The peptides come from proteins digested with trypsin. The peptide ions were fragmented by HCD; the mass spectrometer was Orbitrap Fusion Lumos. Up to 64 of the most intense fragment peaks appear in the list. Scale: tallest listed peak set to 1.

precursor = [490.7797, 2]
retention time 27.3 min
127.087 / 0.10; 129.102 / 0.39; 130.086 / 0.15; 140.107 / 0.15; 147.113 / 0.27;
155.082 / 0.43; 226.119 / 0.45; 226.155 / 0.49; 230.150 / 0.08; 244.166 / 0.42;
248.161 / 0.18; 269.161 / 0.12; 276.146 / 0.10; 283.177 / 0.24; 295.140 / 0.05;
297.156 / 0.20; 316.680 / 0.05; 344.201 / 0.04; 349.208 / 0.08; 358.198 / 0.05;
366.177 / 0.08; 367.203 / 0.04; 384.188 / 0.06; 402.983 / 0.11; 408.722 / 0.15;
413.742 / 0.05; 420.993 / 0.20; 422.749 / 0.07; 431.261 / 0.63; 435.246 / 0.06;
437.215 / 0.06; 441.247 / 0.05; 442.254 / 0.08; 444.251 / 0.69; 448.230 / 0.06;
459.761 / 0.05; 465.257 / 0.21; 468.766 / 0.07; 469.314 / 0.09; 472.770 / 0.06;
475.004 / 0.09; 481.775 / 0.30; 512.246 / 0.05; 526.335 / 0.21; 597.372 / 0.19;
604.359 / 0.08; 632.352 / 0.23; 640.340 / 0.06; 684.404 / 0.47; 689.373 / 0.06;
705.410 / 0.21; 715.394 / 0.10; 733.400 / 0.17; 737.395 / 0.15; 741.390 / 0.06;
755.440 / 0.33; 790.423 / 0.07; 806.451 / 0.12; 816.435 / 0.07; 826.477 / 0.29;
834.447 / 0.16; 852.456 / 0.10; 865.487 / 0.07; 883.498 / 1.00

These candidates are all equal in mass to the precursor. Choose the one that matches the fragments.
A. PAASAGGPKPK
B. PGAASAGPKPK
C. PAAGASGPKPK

PGAASAGPKPK, listed as B. Series b and y, matched ions: 9 for A, 18 for B and 11 for C.

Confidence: confident, 99%
Assigned peaks: 147.113 y1, 244.166 y2, 469.314 y4, 526.335 y5, 597.372 y6, 684.404 y7, 755.440 y8, 826.477 y9, 413.742 y9²⁺, 883.498 y10, 442.254 y10²⁺, 155.082 b2, 226.119 b3, 297.156 b4, 384.188 b5, 512.246 b7, 737.395 b9, 834.447 b10, 129.102 y1-H2O, 130.086 y1-NH3, 226.155 y2-H2O, 865.487 y10-H2O, 366.177 b5-H2O, 437.215 b6-H2O, 816.435 b10-H2O, 408.722 b10-H2O²⁺, 127.087 a2, 269.161 a4, 806.451 a10, 481.775 precursor-H2O²⁺, 283.177 int. GPK